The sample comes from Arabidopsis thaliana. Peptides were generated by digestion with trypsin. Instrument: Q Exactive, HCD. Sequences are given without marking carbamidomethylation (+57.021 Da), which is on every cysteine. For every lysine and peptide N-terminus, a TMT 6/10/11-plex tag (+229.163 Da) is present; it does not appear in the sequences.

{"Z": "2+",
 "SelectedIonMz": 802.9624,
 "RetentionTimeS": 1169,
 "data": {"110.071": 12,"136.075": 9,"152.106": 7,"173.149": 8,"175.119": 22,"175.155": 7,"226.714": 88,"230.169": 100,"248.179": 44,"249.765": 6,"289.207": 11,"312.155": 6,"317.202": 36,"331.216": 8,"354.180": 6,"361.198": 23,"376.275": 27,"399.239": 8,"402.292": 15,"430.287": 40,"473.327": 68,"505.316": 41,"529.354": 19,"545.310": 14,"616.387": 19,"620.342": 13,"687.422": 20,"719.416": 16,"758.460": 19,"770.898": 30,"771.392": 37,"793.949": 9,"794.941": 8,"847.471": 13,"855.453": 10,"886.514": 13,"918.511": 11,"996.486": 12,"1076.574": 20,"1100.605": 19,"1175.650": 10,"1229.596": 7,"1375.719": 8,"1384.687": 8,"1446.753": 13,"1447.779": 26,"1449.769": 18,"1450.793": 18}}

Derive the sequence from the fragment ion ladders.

The precursor ion (m/z 802.9624, charge 2+) has a neutral mass of 1603.910 Da.

y series (read from the C-terminus; start 19.018, water plus a proton):
y1 376.275: +357.257 = K(+229.16)
y2 505.316: +129.041 = E
y3 620.342: +115.026 = D
y4 719.416: +99.074 = V
y5 847.471: +128.055 = Q
y6 918.511: +71.040 = A
y8 1076.574: +158.063 = a gap that fits A + S, or G + T (order open)
y9 1175.650: +99.076 = V
Last y -> MH+ (whole peptide): 429.27 = a gap that fits L/I + S, or T + V, after taking off the terminal +229.16 (order open)

The b ladder begins at 1.007 (a proton) and is read from the N-terminus:
b1 317.202: +316.195 = S with the terminal +229.16
b2 430.287: +113.085 = L/I
b3 529.354: +99.067 = V
b4 616.387: +87.033 = S
b5 687.422: +71.035 = A
b6 758.460: +71.038 = A
b7 886.514: +128.054 = Q
b9 1100.605: +214.091 = a gap that fits D + V (order open)
Mass difference, last b ion to MH+ minus H2O: 486.30 = a gap that fits E + K(+229.16) (order open)

The spectrum is assigned to SIVSAAQVDEK, calculated mass 1603.919 Da. The masses do not tell L from I, so that choice is not read from the ladders.

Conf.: near certain
Peak labels: tag ion at 230.169 | y2 at 505.316 | b2 at 430.287 | b1 at 317.202 | y1 at 376.275 | y8 at 1076.574 | b5 at 687.422 | b9 at 1100.605 | b3 at 529.354 | b4 at 616.387 | b6 at 758.460 | y4 at 719.416 | a2 at 402.292 | y3 at 620.342 | b7 at 886.514 | y5 at 847.471 | y6 at 918.511 | a1 at 289.207 | y9 at 1175.650 | precursor-H2O^2 at 793.949